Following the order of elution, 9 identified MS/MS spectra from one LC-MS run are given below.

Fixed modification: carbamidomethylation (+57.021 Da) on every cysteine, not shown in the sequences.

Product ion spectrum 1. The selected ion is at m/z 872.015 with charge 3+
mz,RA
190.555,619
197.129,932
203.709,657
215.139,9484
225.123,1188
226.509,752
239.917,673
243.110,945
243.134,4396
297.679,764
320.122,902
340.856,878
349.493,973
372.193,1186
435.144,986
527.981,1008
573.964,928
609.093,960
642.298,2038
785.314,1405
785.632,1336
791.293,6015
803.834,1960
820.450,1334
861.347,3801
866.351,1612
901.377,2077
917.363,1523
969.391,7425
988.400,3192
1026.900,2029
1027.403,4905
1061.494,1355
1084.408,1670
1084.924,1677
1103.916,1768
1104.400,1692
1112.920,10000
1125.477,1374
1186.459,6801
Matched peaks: a2 = 215.139, b2-18 = 225.123, b2 = 243.134, int(FGD) = 320.122, b3-18 = 372.193, y5 = 642.298, y15^2 = 803.834, y16^2 = 861.347, prec-17^3 = 866.351, y8 = 901.377, y17-17^2 = 917.363, y18^2 = 969.391, y9 = 988.400, y19^2 = 1026.900, y19^2 isotope = 1027.403, y20^2 = 1084.408, b21-17^2 = 1103.916, y21-17^2 = 1104.400, y21^2 = 1112.920, y10 = 1125.477, y22^2 = 1186.459
Top candidate: ELFGDDSEDEGASHHSGSDNHSER
Certainty: 90%
Runners-up: n/a
Modified residues: none
Cleavages seen: 11 of 23
Protein: RNA polymerase-associated protein LEO1 (LEO1, Q8WVC0)
Residues: 60-83

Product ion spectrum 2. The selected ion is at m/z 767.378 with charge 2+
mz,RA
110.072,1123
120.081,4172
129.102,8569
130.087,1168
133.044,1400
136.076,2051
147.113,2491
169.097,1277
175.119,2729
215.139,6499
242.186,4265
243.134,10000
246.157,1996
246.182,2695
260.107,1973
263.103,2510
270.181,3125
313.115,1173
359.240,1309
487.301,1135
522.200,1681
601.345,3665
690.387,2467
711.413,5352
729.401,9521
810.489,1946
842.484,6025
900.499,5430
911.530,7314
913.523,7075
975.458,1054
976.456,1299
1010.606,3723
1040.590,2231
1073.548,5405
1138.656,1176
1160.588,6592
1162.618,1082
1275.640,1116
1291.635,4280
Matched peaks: imm. C(cam) = 133.044, y1 = 175.119, a2 = 215.139, b2 = 243.134, y2 = 246.157, y3 = 359.240, y4 = 487.301, y5 = 601.345, y6 = 729.401, y7 = 842.484, y8 = 913.523, y9 = 1073.548, y10 = 1160.588, y11 = 1291.635
Top candidate: LEMSCAIQNQLAR
Certainty: 99%
Runners-up: n/a
Modified residues: only the fixed ones
Cleavages seen: 11 of 12

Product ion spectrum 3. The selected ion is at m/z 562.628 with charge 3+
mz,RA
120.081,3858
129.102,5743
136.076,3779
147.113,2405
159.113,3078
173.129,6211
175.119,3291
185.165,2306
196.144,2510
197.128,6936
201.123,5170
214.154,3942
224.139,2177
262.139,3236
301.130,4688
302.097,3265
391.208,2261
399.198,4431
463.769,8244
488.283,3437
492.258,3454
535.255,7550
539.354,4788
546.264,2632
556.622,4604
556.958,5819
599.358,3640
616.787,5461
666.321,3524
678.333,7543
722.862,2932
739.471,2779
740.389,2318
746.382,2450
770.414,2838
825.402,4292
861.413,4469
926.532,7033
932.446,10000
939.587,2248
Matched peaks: imm. F = 120.081, y1-18 = 129.102, imm. Y = 136.076, y1 = 147.113, int(SL-28) = 173.129, int(SL) = 201.123, a2 = 214.154, b2-18 = 224.139, y2 = 262.139, int(YH) = 301.130, y3 = 399.198, y9^2 = 535.255, y4 = 546.264, prec-18^3 = 556.622, prec-18^3 isotope = 556.958, b5-18 = 599.358, y10^2 = 616.787, y11^2 = 666.321, y12^2 = 722.862, y6 = 746.382, y7 = 861.413, y8 = 932.446
Top candidate: QLLVYHADSLFHDK
Certainty: 99%
Runners-up: n/a
Modified residues: none
Cleavages seen: 11 of 13
Protein: Anaphase-promoting complex subunit 7 (ANAPC7, Q9UJX3)
Residues: 44-57

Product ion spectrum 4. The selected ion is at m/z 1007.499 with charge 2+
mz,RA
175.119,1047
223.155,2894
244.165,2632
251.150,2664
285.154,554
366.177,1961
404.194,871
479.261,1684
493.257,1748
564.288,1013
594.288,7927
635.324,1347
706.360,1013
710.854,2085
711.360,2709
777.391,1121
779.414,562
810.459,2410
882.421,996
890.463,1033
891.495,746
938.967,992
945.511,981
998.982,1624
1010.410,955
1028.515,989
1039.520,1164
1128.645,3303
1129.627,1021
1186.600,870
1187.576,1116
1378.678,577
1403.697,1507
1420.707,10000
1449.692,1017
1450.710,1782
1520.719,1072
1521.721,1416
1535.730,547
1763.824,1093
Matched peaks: y1 = 175.119, a2 = 223.155, b2 = 251.150, b3 = 366.177, b4 = 479.261, b5 = 594.288, y12^2 = 710.854, y12^2 isotope = 711.360, y7 = 810.459, y15^2 = 882.421, y16^2 = 938.967, prec-17^2 = 998.982, y9 = 1039.520, y10 = 1186.600, y12 = 1420.707, y13 = 1535.730, y15 = 1763.824
Top candidate: HIDLDPHFNDILGQHSR
Certainty: 99%
Runners-up: n/a
Modified residues: none
Cleavages seen: 9 of 16
Protein: Casein kinase II subunit alpha' (CSNK2A2, P19784)
Residues: 263-279

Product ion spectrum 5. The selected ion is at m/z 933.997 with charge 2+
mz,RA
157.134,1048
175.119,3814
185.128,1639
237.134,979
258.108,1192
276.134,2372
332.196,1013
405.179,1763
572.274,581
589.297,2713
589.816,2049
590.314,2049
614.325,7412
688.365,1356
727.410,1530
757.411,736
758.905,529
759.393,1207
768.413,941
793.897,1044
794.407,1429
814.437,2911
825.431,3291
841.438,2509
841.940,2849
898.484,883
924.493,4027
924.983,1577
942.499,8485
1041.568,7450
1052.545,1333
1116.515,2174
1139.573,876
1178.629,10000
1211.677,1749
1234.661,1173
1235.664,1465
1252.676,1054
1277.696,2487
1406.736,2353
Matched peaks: a2 = 157.134, y1 = 175.119, b2 = 185.128, int(VH) = 237.134, int(QE) = 258.108, int(FQ) = 276.134, b3 = 332.196, int(FQE) = 405.179, b5-17 = 572.274, b5 = 589.297, y10^2 = 589.816, y10^2 isotope = 590.314, y5 = 614.325, b6 = 688.365, y6 = 727.410, y13-17^2 = 759.393, y7 = 814.437, b7 = 825.431, y14^2 = 841.438, y14^2 isotope = 841.940, b8 = 924.493, prec-17^2 = 924.983, y8 = 942.499, y9 = 1041.568, b9 = 1052.545, b10 = 1139.573, y10 = 1178.629, b11-18 = 1234.661, b11-18 isotope = 1235.664, b11 = 1252.676, y11 = 1277.696, y12 = 1406.736
Top candidate: AIFQEVHVQSLPQVDR as its M+1 isotope
Certainty: 90%
Runners-up: n/a
Modified residues: none
Cleavages seen: 11 of 15
Protein: MMS19 nucleotide excision repair protein homolog (MMS19, Q96T76)
Residues: 133-148

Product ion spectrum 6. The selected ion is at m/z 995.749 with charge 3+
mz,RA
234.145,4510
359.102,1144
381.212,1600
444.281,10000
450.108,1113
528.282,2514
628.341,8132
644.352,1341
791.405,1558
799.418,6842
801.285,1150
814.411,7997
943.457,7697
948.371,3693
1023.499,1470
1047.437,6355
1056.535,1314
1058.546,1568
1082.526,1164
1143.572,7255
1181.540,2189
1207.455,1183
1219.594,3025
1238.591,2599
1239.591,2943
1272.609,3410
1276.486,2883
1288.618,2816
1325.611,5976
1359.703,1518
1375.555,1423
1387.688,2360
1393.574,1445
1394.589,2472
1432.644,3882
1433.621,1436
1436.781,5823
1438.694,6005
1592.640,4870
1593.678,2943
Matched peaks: y2 = 234.145, y3 = 381.212, y4 = 528.282, b6 = 801.285, y7 = 814.411, y8 = 943.457, b7 = 948.371, b8 = 1047.437, y9 = 1056.535, y10 = 1143.572, b9 = 1207.455, y11 = 1272.609, b10-18 = 1276.486, b11-18 = 1375.555, b11 = 1393.574, y12 = 1432.644
Top candidate: TWHDTCFVCSVCCESLEGQTFFSK
Certainty: 99%
Runners-up: n/a
Modified residues: only the fixed ones
Cleavages seen: 14 of 23
Protein: PDZ and LIM domain protein 5 (PDLIM5, Q96HC4)
Residues: 558-581

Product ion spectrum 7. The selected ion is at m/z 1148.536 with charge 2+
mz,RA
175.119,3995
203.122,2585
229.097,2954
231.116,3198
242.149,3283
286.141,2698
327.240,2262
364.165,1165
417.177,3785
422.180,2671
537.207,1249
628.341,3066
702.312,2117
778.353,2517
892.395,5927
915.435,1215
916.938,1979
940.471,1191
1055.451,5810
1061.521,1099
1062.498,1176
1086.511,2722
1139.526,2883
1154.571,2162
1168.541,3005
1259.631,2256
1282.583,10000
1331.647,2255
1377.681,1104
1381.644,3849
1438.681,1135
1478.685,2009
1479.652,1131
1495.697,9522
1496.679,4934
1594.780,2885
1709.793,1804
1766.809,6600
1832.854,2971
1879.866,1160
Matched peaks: y1 = 175.119, a2 = 203.122, b2 = 231.116, int(LQ) = 242.149, int(VAD) = 286.141, b4 = 417.177, y3 = 422.180, y4 = 537.207, b7 = 702.312, y6 = 778.353, y7 = 892.395, b9 = 915.435, y8 = 1055.451, prec-18^2 = 1139.526, y9 = 1168.541, y10 = 1282.583, y11 = 1381.644, y12-17 = 1478.685, y12 = 1495.697, y13 = 1594.780, y14 = 1709.793, y15 = 1766.809
Top candidate: MVADLGDVNVNLYNLQDSCR
Certainty: 99%
Runners-up: n/a
Modified residues: only the fixed ones
Cleavages seen: 15 of 19
Protein: Guanidino acid hydrolase, mitochondrial (AGMAT, Q9BSE5)
Residues: 120-139

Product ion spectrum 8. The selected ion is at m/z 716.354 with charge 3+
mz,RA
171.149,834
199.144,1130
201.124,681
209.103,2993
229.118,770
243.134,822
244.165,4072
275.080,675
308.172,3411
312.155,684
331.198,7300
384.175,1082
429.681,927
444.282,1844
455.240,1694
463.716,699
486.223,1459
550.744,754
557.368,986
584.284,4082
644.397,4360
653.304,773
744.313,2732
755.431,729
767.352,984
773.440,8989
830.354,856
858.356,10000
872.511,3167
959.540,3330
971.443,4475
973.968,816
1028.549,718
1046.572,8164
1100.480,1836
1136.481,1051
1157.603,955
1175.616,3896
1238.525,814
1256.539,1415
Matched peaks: int(SI) = 201.124, b2 = 209.103, int(VE) = 229.118, int(LE) = 243.134, y2 = 244.165, int(CN) = 275.080, b3 = 308.172, y3 = 331.198, b7^2 = 429.681, y4 = 444.282, b4 = 455.240, b8^2 = 486.223, b9^2 = 550.744, y5 = 557.368, b5 = 584.284, y6 = 644.397, b6 = 744.313, y7-18 = 755.431, y7 = 773.440, b7 = 858.356, y8 = 872.511, y9 = 959.540, b8 = 971.443, y10 = 1046.572, b9 = 1100.480, y11-18 = 1157.603, y11 = 1175.616, b11-18 = 1256.539
Top candidate: AHVFECNLESSVESIISPK as its M+1 isotope
Certainty: 90%
Runners-up: n/a
Modified residues: only the fixed ones
Cleavages seen: 16 of 18
Protein: Double-strand-break repair protein rad21 homolog (RAD21, O60216)
Residues: 30-48

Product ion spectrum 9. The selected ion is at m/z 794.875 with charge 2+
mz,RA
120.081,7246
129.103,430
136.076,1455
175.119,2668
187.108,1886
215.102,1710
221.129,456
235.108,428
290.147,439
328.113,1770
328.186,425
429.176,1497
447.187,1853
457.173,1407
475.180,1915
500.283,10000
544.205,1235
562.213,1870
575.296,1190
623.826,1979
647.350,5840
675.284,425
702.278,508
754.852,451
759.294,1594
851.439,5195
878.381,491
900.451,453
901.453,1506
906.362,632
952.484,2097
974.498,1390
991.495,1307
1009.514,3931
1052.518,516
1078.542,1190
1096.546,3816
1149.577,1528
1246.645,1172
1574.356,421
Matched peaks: imm. F = 120.081, y1 = 175.119, int(FS) = 235.108, y2 = 290.147, b3-17 = 328.113, b4-17 = 475.180, y4 = 500.283, b5-17 = 562.213, y5 = 647.350, y7 = 851.439, y8 = 952.484, y9-18 = 991.495, y9 = 1009.514, y10-18 = 1078.542, y10 = 1096.546
Top candidate: QDTFSGTGFFPLDR as its M+1 isotope
Certainty: 90%
Runners-up: n/a
Modified residues: none
Cleavages seen: 8 of 13
Protein: Ubiquitin carboxyl-terminal hydrolase 15 (USP15, Q9Y4E8)
Residues: 933-946

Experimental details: Sampled organism(s): Homo sapiens. Sample conditions: run type: fraction series; strain: Hep3B; material: cells; health: hepatocellular carcinoma; method: Q Exactive, data-dependent LC-MS/MS; fraction: fraction 9. These are HCD spectra.